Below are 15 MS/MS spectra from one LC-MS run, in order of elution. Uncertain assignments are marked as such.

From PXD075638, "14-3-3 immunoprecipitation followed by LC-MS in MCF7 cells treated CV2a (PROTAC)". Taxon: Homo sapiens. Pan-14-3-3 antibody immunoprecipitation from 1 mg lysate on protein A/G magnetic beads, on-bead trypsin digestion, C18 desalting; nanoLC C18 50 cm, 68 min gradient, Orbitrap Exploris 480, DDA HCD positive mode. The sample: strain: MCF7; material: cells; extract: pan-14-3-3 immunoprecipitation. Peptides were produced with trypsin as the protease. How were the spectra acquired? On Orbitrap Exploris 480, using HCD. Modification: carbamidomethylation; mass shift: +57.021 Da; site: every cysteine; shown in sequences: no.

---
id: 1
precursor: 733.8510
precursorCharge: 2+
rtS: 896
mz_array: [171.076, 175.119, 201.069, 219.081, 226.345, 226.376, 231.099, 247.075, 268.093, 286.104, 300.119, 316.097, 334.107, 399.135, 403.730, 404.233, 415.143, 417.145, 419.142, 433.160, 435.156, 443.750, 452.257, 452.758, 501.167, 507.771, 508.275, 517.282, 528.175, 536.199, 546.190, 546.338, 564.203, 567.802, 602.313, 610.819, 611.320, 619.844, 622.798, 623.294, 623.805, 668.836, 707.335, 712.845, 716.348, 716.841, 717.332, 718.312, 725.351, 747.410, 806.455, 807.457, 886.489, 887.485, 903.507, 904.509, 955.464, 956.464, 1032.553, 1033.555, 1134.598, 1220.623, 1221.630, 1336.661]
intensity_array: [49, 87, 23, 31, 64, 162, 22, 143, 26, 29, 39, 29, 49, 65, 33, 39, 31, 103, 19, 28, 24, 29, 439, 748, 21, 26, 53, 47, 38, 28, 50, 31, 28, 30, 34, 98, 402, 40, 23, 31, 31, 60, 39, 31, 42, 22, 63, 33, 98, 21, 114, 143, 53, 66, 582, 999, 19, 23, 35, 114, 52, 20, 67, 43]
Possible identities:
* MDSTEPPYSQK[Dimethyl]R - fairly high, 85%
Modified residues: dimethylation on K11
Measured neutral mass: 1465.687 Da
Order not fixed by the main ion series: M1-D2, P7-Y8, S9-K11
Ions assigned:
175.119 y1
219.081 a2
247.075 b2
316.097 b3-H2O
334.107 b3
403.730 y6++
417.145 b4-H2O
433.160 DSTE internal
435.156 b4
452.257 y7++
507.771 y8-H2O++
546.190 b5-H2O
546.338 y4
564.203 b5
610.819 y10++
806.455 y6
886.489 y7-NH3
903.507 y7
1032.553 y8
1220.623 y10

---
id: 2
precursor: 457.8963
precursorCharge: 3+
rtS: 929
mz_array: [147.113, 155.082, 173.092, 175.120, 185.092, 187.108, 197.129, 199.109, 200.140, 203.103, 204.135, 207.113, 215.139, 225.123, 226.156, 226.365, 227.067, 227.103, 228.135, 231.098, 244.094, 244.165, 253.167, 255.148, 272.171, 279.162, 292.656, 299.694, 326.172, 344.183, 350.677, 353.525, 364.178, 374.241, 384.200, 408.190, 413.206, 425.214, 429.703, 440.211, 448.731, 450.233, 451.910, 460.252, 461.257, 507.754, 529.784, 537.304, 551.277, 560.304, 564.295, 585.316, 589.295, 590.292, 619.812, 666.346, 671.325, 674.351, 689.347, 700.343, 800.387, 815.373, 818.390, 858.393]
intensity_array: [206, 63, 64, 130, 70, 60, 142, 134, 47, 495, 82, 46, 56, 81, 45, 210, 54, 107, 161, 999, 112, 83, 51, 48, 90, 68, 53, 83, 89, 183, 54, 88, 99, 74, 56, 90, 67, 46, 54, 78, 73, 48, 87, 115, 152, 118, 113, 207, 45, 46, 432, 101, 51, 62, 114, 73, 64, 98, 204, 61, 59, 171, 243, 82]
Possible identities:
* DQLRPGDESTPR selected as M+1 - high, 99%
Modified residues: none
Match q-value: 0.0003
Measured neutral mass: 1370.667 Da (M+1 peak)
Order not fixed by the main ion series: D1-Q2, P5-D7, S9-T10
Ions assigned:
175.120 y1
227.067 b2-NH3
244.094 b2
255.148 y2-NH3
272.171 y2
429.703 y8++
460.252 y4
507.754 y9++
564.295 y10++
589.295 y5
619.812 y11-NH3++
858.393 y8

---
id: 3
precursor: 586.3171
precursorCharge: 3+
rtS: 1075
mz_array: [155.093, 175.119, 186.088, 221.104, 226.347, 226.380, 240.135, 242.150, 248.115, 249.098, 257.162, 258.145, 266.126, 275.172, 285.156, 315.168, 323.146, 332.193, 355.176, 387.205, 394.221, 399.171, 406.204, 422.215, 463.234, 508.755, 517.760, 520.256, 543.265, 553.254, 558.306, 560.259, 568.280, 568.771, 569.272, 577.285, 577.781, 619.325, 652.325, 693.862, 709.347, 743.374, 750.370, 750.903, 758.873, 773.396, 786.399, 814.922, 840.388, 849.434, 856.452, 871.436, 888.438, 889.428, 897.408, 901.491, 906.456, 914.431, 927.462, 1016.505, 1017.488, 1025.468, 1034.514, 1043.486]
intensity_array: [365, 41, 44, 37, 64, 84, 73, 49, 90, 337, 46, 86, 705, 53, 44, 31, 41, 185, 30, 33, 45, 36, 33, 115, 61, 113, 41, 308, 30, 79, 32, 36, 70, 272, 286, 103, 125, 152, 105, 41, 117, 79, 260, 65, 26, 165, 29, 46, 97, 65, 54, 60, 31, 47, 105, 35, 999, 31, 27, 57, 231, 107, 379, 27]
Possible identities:
* KELGSGGNIKPWQSQK - fairly high, 90%
Modified residues: none
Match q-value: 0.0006
Measured neutral mass: 1755.929 Da
Order not fixed by the main ion series: G4-G7, P11-S14, Q15-K16
Ions assigned:
240.135 b2-H2O
257.162 y2-H2O
258.145 b2
275.172 y2
315.168 b7++
387.205 y6++
693.862 y13++
743.374 b8
773.396 y6
814.922 y15++
856.452 b9
901.491 y7

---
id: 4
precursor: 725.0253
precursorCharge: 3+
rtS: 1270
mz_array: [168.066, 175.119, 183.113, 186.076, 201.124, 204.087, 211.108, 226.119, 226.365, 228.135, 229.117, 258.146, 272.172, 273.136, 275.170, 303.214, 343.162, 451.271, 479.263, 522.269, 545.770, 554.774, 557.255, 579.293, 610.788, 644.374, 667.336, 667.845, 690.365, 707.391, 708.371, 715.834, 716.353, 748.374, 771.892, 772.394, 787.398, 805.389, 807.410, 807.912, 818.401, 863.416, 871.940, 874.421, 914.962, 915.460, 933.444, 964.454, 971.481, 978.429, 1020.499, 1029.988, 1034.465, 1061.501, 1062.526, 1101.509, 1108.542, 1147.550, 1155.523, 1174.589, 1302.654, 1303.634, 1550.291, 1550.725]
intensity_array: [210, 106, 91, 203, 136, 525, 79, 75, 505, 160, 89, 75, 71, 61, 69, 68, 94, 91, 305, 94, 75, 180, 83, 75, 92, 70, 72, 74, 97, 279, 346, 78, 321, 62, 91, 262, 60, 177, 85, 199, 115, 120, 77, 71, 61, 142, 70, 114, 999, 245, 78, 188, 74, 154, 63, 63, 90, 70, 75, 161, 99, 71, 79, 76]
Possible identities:
* MIYKSTDLNKDDNQSFPR selected as M+1 - fairly high, 90%
Modified residues: none
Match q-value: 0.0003
Measured neutral mass: 2172.054 Da (M+1 peak)
Order not fixed by the main ion series: M1-I2, Y3-D7, N9-K10, N13-F16
Ions assigned:
175.119 y1
272.172 y2
610.788 y10++
667.336 y11++
715.834 y12-H2O++
748.374 y6
874.421 y15-NH3++
964.454 y16++
978.429 y8

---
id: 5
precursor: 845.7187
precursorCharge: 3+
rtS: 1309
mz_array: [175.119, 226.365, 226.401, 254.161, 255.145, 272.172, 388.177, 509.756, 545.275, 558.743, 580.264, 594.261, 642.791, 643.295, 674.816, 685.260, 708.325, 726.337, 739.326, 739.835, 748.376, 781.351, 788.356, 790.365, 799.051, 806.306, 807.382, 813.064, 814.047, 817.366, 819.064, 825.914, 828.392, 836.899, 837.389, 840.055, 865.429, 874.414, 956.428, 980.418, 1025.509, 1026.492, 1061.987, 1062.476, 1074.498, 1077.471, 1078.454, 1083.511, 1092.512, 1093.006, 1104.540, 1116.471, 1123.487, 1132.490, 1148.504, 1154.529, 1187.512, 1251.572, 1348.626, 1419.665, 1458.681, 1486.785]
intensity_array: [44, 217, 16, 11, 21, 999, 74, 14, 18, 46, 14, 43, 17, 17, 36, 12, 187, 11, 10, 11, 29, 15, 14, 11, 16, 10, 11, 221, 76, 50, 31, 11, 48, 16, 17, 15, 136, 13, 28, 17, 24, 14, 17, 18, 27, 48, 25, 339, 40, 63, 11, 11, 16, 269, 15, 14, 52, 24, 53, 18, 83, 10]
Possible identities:
* ACRPPGS[Phospho]PGRAPPPTPAPSGCDPR - fairly high, 90%
Modified residues: phosphorylation on S7
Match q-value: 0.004
Measured neutral mass: 2534.134 Da
Order not fixed by the main ion series: A1-R3, P4-S7, P8-R10, P16-A17, P18-D22
Ions assigned:
175.119 y1
254.161 y2-H2O
255.145 y2-NH3
272.172 y2
388.177 b3
509.756 b10-H3PO4++
545.275 b11-H3PO4++
558.743 b10++
594.261 b11++
642.791 b12++
643.295 b12++ isotope
674.816 y13++
708.325 b7-H3PO4
739.835 b14++
781.351 b15-H2O++
790.365 b15++
806.306 b7
813.064 p-H3PO4+++
840.055 p-NH3+++
865.429 y17++
874.414 b17++
956.428 y9
1025.509 y21-H3PO4++
1074.498 y21++
1083.511 b22-H3PO4++
1116.471 b10
1123.487 b22-H2O++
1132.490 b22++
1154.529 y11
1187.512 b11
1251.572 y12
1348.626 y13
1419.665 y14

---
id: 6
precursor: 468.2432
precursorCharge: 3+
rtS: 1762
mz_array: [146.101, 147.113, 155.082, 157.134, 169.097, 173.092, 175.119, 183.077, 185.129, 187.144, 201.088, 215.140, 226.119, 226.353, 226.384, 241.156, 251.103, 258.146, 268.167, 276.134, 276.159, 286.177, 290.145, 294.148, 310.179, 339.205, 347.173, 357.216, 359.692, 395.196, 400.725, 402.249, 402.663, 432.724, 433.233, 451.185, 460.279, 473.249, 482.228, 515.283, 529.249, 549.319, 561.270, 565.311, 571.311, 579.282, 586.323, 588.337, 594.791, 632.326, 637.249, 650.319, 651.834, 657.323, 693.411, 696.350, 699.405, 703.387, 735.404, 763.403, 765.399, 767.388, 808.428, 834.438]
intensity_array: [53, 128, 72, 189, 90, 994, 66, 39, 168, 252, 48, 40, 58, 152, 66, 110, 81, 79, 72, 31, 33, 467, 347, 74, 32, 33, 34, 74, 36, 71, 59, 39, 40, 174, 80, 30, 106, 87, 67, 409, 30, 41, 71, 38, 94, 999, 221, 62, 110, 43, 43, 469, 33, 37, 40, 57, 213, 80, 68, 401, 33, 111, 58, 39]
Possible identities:
* TLNEHDKYNIR - medium, 80%
Measured neutral mass: 1401.708 Da
Ions assigned:
175.119 y1
187.144 a2
215.140 b2
402.249 y3
473.249 y7++
565.311 y4
594.791 y9++
693.411 y5
808.428 y6

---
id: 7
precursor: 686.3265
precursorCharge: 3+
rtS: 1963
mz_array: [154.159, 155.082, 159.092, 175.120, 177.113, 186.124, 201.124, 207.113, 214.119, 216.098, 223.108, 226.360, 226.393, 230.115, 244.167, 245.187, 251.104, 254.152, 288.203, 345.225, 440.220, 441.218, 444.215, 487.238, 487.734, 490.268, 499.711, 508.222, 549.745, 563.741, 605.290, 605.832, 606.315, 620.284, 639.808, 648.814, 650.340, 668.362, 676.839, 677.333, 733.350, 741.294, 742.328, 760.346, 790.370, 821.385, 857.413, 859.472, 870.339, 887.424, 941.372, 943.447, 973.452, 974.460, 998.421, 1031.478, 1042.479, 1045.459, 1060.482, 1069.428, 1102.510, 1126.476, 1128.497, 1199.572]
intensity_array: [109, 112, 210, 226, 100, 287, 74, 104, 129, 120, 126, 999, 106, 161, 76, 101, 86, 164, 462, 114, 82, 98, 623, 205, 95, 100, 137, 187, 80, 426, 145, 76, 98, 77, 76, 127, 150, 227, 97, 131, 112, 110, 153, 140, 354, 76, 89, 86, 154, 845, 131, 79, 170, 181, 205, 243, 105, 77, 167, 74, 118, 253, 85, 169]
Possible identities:
* ASLSQTDGPPAGSPGQDSDLR selected as M+1 - high, 99%
Modified residues: none
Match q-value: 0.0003
Measured neutral mass: 2055.958 Da (M+1 peak)
Order not fixed by the main ion series: A1-G8, S18-D19
Ions assigned:
155.082 GP internal
175.120 y1
201.124 SL internal
216.098 SQ internal
230.115 QT internal
244.167 a3
254.152 b3-H2O
288.203 y2
444.215 y8++
487.734 y9++
490.268 y4
605.290 y5
639.808 y13-H2O++
648.814 y13++
733.350 y6
760.346 b8
790.370 y7
887.424 y8
974.460 y9
1031.478 y10
1102.510 y11
1199.572 y12

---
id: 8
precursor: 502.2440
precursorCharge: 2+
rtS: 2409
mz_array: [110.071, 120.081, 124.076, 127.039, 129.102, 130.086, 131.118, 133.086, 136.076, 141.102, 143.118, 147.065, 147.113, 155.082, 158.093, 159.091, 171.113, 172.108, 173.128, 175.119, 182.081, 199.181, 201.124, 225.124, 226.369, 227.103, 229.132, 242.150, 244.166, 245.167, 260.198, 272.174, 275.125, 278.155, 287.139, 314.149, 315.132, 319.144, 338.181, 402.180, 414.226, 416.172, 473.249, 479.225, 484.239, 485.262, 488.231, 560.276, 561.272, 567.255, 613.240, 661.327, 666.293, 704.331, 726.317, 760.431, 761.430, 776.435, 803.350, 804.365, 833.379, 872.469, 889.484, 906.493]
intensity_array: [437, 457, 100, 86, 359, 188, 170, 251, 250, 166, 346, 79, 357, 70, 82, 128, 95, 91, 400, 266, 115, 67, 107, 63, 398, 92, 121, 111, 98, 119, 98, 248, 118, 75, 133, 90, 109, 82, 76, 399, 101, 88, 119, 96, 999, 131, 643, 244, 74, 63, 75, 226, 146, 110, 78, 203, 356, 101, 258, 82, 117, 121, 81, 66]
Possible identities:
* SLHDCLMK - fairly high, 90%
Modified residues: only the fixed ones
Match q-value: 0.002
Measured neutral mass: 1002.473 Da
Order not fixed by the main ion series: S1-L2, D4-C5
Ions assigned:
110.071 imm H
129.102 y1-H2O
130.086 y1-NH3
147.113 y1
173.128 a2
201.124 b2
278.155 y2
338.181 b3
402.180 y6++
613.240 b5
666.293 y5
726.317 b6
803.350 y6

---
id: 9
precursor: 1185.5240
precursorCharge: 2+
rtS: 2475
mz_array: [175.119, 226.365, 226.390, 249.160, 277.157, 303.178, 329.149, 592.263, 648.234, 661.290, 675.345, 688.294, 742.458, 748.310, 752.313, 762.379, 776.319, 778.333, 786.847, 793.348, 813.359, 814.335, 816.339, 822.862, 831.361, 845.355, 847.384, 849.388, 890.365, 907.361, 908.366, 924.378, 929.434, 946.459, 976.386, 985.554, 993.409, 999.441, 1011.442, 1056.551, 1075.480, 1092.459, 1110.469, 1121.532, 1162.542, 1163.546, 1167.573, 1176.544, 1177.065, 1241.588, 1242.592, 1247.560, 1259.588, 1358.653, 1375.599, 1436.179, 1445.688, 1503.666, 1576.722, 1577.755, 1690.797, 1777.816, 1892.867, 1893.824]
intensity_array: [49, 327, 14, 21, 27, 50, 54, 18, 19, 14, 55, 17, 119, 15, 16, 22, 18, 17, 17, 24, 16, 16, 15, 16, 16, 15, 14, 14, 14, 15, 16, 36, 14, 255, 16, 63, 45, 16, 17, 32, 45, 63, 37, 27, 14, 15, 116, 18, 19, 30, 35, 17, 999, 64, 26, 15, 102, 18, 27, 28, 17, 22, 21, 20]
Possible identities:
* YLAEDSNMSVPSEPSSPQSSTR selected as M+1 - fairly high, 90%
Modified residues: none
Measured neutral mass: 2369.033 Da (M+1 peak)
Order not fixed by the main ion series: Y1-L2, E4-D5, P14-S15, P17-T21
Ions assigned:
175.119 y1
249.160 a2
277.157 b2
592.263 b5
661.290 b6-H2O
675.345 y6
762.379 y7
776.319 b7-NH3
793.348 b7
907.361 b8-NH3
908.366 b8-NH3 isotope
924.378 b8
929.434 y9-NH3
946.459 y9
993.409 b9-H2O
1011.442 y19++
1075.480 y10
1092.459 b10-H2O
1110.469 b10
1162.542 y11
1163.546 y11 isotope
1241.588 y12-H2O
1242.592 y12-H2O isotope
1259.588 y12
1358.653 y13
1445.688 y14
1576.722 y15
1690.797 y16
1777.816 y17

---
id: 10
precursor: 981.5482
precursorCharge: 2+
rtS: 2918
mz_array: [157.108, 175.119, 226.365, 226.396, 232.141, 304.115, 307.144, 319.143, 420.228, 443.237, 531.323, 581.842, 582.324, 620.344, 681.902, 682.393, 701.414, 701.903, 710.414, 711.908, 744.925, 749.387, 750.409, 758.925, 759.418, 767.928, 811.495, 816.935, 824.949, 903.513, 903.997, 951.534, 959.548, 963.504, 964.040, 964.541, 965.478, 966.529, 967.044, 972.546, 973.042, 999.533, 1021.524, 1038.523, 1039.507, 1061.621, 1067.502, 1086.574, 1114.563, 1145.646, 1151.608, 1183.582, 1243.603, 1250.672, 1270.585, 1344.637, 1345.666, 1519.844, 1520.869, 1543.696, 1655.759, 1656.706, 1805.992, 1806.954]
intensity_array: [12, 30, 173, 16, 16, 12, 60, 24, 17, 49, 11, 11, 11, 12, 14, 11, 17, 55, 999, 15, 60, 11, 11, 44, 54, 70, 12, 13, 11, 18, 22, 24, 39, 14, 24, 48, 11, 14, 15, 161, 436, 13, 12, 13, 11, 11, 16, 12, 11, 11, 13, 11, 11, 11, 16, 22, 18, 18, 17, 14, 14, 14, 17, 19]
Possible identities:
* LSLNN[Deamidated]GSITHLVIRPNGR - high, 99%
Modified residues: deamidation on N5
Measured neutral mass: 1961.082 Da
Order not fixed by the main ion series: L1-L3, S7-I8, P15-N16
Ions assigned:
157.108 y1-H2O
175.119 y1
232.141 y2
443.237 y4
531.323 y9++
581.842 y10++
681.902 y12++
682.393 b13++
701.414 y13-H2O++
701.903 y13-NH3++
710.414 y13++
758.925 y14-H2O++
759.418 y14-NH3++
767.928 y14++
811.495 y7
824.949 y15++
972.546 p-H2O++
973.042 p-NH3++
1038.523 b10
1145.646 y10-NH3
1151.608 b11
1250.672 b12
1519.844 b14

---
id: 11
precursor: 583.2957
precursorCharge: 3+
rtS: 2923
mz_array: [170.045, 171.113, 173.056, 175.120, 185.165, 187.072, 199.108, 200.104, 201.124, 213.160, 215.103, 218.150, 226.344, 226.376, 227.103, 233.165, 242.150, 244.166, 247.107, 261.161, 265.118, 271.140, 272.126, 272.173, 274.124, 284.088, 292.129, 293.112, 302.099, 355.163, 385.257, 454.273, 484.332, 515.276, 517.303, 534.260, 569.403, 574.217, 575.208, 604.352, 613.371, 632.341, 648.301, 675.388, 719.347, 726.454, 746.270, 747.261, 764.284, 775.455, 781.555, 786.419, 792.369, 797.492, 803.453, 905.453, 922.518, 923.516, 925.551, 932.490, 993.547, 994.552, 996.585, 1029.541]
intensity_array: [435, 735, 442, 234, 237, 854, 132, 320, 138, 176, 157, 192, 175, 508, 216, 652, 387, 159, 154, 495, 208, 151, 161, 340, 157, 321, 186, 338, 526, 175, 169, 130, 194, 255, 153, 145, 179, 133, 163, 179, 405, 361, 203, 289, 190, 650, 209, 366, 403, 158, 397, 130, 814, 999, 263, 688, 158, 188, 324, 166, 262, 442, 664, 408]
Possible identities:
* YEIQNAPEQACLLAK - high, 99%
Modified residues: only the fixed ones
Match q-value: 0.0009
Measured neutral mass: 1746.865 Da
Order not fixed by the main ion series: Y1-E2, I3-Q4, C11-L13, A14-K15
Ions assigned:
201.124 y2-NH3
218.150 y2
265.118 a2
293.112 b2
515.276 y9++
534.260 b4
604.352 y5
648.301 b5
675.388 y6
719.347 b6
786.419 y7-NH3
803.453 y7
932.490 y8
1029.541 y9

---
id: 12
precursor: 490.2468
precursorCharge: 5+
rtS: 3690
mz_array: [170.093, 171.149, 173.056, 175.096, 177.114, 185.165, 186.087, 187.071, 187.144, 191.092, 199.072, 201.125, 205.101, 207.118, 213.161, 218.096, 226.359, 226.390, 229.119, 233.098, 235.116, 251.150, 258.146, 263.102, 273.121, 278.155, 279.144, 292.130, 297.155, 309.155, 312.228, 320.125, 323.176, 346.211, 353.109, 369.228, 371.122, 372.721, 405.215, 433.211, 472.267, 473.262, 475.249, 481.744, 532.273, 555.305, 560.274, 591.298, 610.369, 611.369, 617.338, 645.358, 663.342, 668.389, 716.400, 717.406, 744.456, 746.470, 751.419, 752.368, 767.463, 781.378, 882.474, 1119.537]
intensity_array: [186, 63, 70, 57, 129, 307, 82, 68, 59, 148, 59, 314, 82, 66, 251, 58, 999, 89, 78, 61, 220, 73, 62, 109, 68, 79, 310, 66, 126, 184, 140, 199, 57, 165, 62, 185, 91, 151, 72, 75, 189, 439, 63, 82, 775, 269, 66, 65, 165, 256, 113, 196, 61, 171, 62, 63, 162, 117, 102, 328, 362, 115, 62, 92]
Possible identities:
* N[Deamidated]GFIQSLKDDPSQSANVLGEAQK - fairly high, 90%
Modified residues: deamidation on N1
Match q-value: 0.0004
Measured neutral mass: 2446.198 Da
Order not fixed by the main ion series: N1-G2, Q5-D10, P11-N16, A21-K23
Ions assigned:
173.056 b2
258.146 y2-NH3
273.121 SAN internal
292.130 a3
320.125 b3
323.176 y6++
346.211 y3
372.721 y7++
405.215 a4
433.211 b4
475.249 y4
532.273 y5
560.274 b10++
645.358 y6
1119.537 b10

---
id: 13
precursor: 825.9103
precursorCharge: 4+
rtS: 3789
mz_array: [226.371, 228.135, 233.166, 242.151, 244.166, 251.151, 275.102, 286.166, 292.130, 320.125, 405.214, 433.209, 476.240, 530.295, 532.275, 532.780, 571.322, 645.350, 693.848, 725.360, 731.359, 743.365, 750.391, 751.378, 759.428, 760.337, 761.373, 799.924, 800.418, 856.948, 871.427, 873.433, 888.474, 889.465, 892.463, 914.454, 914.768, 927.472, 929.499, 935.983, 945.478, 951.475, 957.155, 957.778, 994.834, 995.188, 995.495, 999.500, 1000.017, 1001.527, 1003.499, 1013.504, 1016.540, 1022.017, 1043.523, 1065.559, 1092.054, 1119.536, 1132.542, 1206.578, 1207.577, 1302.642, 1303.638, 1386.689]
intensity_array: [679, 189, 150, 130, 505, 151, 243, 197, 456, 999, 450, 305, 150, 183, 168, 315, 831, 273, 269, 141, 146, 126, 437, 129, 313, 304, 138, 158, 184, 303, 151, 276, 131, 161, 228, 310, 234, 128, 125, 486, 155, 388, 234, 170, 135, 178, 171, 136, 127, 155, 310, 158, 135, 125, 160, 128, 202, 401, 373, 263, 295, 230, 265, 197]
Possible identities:
* NGFIQSLKDDPSQSANVLGEAQKLN[Deamidated]DSQAPK - fairly high, 95%
Modified residues: deamidation on N25
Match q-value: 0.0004
Measured neutral mass: 3299.612 Da
Order not fixed by the main ion series: N1-F3, S6-D10, G19-Q22, L24-D26, S27-A29, P30-K31
Ions assigned:
244.166 y2
530.295 y5
693.848 y13++
743.365 b7-NH3
750.391 y14++
799.924 y15++
856.948 y16++
873.433 y8
892.463 y17++
914.454 y26+++
927.472 y18-NH3++
935.983 y18++
957.155 y27+++
994.834 y28+++
1000.017 y19++
1001.527 y9
1043.523 y20++
1092.054 y21++
1302.642 b12
1303.638 b12 isotope
1386.689 y13

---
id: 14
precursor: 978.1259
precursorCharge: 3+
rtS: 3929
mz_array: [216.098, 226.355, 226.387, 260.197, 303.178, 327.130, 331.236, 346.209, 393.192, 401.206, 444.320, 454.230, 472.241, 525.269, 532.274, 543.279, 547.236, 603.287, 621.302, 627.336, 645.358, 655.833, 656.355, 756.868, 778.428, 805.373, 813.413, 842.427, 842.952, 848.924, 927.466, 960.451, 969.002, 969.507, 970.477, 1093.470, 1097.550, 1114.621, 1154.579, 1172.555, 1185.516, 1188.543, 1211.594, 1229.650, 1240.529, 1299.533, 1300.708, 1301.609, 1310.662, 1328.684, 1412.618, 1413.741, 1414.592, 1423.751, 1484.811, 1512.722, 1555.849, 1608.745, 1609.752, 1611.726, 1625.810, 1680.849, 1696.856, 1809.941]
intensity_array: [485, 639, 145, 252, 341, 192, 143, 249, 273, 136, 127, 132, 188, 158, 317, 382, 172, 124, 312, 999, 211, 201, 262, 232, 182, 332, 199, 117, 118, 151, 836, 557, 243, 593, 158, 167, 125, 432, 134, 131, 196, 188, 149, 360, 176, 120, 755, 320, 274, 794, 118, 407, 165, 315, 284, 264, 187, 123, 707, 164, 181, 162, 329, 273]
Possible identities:
* NTLPDM[Oxidation]NTSEMEKIITQVFEMDISK selected as M+2 - very low, 15%
* NTLPDMNTSEM[Oxidation]EKIITQVFEMDISK selected as M+2 - very low, 10%
* NTLPDM[Oxidation]N[Deamidated]TSEMEKIITQVFEMDISK selected as M+1 - very low, 5%
Measured neutral mass: 2931.356 Da (M+2 peak)
Ions assigned, assuming the first:
216.098 b2
655.833 y11++
1301.609 y22++
1310.662 y11
1423.751 y12

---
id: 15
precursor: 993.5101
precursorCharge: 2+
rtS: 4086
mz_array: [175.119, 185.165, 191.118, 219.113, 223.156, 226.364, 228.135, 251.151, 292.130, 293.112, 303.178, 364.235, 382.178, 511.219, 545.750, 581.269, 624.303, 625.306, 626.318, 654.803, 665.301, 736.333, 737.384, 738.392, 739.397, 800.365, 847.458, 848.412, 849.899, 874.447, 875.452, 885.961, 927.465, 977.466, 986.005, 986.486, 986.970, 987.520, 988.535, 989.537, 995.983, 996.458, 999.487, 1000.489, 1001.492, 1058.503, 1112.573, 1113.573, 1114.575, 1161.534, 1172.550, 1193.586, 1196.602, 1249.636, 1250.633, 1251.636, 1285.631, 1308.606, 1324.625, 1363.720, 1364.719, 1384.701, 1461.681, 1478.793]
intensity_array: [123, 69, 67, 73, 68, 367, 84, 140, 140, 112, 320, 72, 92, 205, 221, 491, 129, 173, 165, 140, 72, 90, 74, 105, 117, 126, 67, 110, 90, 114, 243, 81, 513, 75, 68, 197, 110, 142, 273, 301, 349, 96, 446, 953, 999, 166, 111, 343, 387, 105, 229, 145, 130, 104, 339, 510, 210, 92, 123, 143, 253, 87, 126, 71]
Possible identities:
* AFYEILHLPNLNEEQR - high, 99%
Modified residues: none
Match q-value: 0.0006
Measured neutral mass: 1985.006 Da
Order not fixed by the main ion series: A1-F2, P9-E14
Ions assigned:
175.119 y1
191.118 a2
219.113 b2
303.178 y2
382.178 b3
511.219 b4
624.303 b5
737.384 b6
874.447 b7
875.452 y14-H2O++
987.520 b8
999.487 y8
1112.573 y9
1249.636 y10